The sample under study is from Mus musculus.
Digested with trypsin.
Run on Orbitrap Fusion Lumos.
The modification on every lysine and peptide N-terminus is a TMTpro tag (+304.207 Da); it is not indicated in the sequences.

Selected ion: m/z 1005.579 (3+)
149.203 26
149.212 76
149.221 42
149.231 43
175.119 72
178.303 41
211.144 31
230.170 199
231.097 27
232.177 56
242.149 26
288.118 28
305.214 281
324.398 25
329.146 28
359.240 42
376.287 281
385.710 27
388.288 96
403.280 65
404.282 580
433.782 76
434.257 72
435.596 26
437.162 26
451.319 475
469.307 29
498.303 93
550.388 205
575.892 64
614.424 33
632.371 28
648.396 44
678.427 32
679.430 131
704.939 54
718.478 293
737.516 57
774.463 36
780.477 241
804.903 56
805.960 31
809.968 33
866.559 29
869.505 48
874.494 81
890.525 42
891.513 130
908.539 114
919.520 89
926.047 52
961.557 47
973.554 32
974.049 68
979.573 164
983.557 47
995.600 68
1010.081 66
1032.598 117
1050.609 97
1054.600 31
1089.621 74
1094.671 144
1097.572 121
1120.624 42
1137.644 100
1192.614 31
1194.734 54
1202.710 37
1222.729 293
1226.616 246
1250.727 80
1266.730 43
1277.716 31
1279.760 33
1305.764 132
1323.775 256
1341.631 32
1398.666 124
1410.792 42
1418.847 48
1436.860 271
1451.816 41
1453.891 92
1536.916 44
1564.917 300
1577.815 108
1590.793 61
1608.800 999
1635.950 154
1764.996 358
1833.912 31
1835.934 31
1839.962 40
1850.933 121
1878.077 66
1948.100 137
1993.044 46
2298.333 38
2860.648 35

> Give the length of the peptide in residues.
The peptide has 19 residues.

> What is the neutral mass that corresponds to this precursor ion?
Evaluating 3 × (m/z − 1.00728) gives 3013.715 Da.

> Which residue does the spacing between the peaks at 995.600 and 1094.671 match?
That is a gap of 99.071, so it matches valine (V) (residue mass 99.068).

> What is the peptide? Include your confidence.
- KEEVQTLQAELSAAQTEVK (99%)

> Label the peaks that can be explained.
231.097 int. TE; 242.149 int. LQ; 305.214 cleaved tag; 329.146 int. QAE; 433.782 b2^2+; 451.319 y1; 498.303 b3^2+; 550.388 y2; 679.430 y3; 737.516 b1; 780.477 y4; 809.968 b9-17^2+; 866.559 b2; 874.494 b10-17^2+; 890.525 y5-18; 891.513 y5-17; 908.539 y5; 961.557 y6-18; 974.049 b12-18^2+; 979.573 y6; 995.600 b3; 1032.598 y7-18; 1050.609 y7; 1094.671 b4; 1120.624 y8-17; 1137.644 y8; 1194.734 a5; 1222.729 b5; 1250.727 y9; 1305.764 b6-18; 1323.775 b6; 1418.847 b7-18; 1436.860 b7; 1536.916 a8; 1564.917 b8; 1635.950 b9; 1764.996 b10; 1878.077 b11; 1948.100 b12-17